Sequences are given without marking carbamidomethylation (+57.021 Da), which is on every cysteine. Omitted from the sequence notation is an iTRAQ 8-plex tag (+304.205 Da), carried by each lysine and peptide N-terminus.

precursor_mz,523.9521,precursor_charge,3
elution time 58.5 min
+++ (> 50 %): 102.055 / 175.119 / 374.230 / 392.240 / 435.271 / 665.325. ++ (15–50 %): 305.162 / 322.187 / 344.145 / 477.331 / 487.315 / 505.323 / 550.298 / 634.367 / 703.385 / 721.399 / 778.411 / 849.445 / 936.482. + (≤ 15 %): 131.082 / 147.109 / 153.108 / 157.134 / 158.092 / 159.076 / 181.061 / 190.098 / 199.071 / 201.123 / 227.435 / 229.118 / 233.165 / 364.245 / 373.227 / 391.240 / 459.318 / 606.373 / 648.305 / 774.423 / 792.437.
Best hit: SIESALDDLFR
Estimated confidence: 0.99
Other possibilities: none found
Modified residues: only the fixed ones; Formula: C62[13C]7H112N17[15N]O23; Precursor mass error: -0.5 ppm; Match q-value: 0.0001; Observed mass: 1568.834 Da; Stretches of unproven order: none
Peak labels: 102.055 (imm. E) | 131.082 (int. SA-CO) | 158.092 (y1-NH3) | 159.076 (int. SA) | 175.119 (y1) | 201.123 (int. LD-CO) | 229.118 (int. LD) | 305.162 (y2-NH3) | 322.187 (y2) | 344.145 (int. LDD) | 364.245 (a1) | 392.240 (b1) | 435.271 (y3) | 477.331 (a2) | 487.315 (b2-H2O) | 505.323 (b2) | 550.298 (y4) | 606.373 (a3) | 634.367 (b3) | 648.305 (y5-NH3) | 665.325 (y5) | 703.385 (b4-H2O) | 721.399 (b4) | 774.423 (b5-H2O) | 778.411 (y6) | 792.437 (b5) | 849.445 (y7) | 936.482 (y8)

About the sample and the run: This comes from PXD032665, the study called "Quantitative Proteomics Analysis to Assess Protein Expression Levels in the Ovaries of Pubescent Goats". Sample species: Capra hircus. Sample details: strain: Anhui white goat; material: ovary; itraq mix: prepubertal and pubertal ovaries. The digesting enzyme was trypsin. Mass spectrometer: Q Exactive HF.